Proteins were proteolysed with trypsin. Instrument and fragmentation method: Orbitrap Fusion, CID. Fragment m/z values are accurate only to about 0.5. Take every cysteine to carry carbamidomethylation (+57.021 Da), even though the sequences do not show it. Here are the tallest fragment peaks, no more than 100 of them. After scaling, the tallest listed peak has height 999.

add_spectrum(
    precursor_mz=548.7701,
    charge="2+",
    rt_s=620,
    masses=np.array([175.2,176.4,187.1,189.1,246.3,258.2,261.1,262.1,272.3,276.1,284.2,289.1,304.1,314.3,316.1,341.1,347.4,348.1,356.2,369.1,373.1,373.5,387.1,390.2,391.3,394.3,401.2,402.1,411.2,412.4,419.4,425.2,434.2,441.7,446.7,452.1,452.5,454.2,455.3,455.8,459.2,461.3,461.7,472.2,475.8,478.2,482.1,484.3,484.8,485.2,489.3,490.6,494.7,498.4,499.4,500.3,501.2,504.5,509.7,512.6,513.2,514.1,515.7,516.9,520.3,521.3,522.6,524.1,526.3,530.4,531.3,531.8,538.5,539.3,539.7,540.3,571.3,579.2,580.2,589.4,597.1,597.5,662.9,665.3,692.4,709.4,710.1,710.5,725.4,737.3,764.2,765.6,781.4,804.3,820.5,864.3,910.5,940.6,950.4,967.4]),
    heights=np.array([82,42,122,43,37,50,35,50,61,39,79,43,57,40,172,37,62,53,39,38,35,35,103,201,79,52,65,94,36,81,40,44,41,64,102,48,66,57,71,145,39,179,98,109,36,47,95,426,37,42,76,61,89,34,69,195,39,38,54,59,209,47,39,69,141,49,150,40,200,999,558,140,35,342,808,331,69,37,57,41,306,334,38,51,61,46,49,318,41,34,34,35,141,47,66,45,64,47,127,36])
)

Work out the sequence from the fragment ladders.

Neutral mass 1095.526 Da (precursor m/z 548.7701, 2+).

y ladder (C-terminus first), start = water + proton (19.018):
y2 284.2: +265.2 = a gap (could be H + K/Q, in either order)
y(n) 412.4: +128.2 = a gap (could be K/Q, or A + G, in either order)
y(n) 526.3: +113.9 = N
y(n) 597.5: +71.2 = A
y(n) 710.5: +113.0 = L/I
y(n) 781.4: +70.9 = A
y(n) 910.5: +129.1 = E
Delta mass, final y ion to intact peptide (MH+): 186.0 = a gap (could be W, or A + D, or E + G, or S + V, in either order)

b ions, from the N-terminus, starting at a proton (1.007):
b(n) 187.1: +186.1 = a gap (could be W, or A + D, or E + G, or S + V, in either order)
b(n) 316.1: +129.0 = E
b(n) 387.1: +71.0 = A
b(n) 500.3: +113.2 = L/I
b(n) 571.3: +71.0 = A
b(n) 950.4: +379.1 = a gap, left open
How far from the last b ion to MH+ minus water? 128.1 = K/Q

The complement of y 284.2 lies 137.1 from b 950.4: H

Reading, N- to C-terminus: [gap 186.1]EALAN[gap 128.2]H(K/Q) (unresolved stretches are given as masses). Mass does not tell L from I, so L stands for either.

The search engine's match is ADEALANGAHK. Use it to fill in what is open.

AD accounts for the 186.1 gap (calc. 186.064).
GA accounts for the 128.2 gap (calc. 128.059).
Total: 1095.531 Da calculated, 1095.526 Da from the precursor.

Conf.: very high
Assigned peaks: precursor-H2O²⁺ at 539.7, y6 at 597.5, y7 at 710.5, y10²⁺ at 513.2, y5 at 526.3, b5 at 500.3, b3 at 316.1, y9²⁺ at 455.8, y8 at 781.4, b10 at 950.4, b2 at 187.1, a5 at 472.2, b4 at 387.1, y4 at 412.4, y2 at 284.2, b6 at 571.3, y9 at 910.5, y4-H2O at 394.3, b8-NH3 at 725.4, b5 iso1 at 501.2, b4-H2O at 369.1